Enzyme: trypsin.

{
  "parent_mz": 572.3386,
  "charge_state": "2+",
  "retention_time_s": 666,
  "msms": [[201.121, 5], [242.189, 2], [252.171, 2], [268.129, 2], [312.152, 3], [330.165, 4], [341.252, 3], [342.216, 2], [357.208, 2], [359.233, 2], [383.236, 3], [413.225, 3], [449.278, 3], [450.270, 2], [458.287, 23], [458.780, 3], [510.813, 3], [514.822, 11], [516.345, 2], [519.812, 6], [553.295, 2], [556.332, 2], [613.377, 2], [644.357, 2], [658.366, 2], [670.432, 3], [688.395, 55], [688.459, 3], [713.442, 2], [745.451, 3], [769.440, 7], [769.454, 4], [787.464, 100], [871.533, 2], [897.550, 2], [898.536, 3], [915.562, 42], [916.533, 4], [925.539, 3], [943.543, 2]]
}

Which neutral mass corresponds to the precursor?
A neutral mass of 1142.663 Da follows from (m/z − 1.00728) × 2.

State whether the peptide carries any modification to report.
No.

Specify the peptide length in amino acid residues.
Its length is 10 residues.

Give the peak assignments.
359.233,y3 +LAR
688.395,y6 +DTL
787.464,y7 +V
915.562,y8 +K
458.287,y8^2
514.822,y9^2 +L
357.208,b3 +DLK
898.536,b8
342.216,y3-NH3
769.454,y7-H2O
897.550,y8-H2O
449.278,y8-H2O^2
553.295,b5-H2O
201.121,a2
312.152,int. DTL-H2O
330.165,int. DTL
341.252,int. LKV

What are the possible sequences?
DLKVDTLLAR
Probability correct: 0.99

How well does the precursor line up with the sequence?
The calculated m/z equals 572.3402; accordingly, the error equals -2.9 ppm.

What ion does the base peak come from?
The annotation at m/z 787.464 is y7, which stands for the last 7 residues (VDTLLAR), charge 1+.

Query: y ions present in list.
y3, y6, y7, y8 and y9.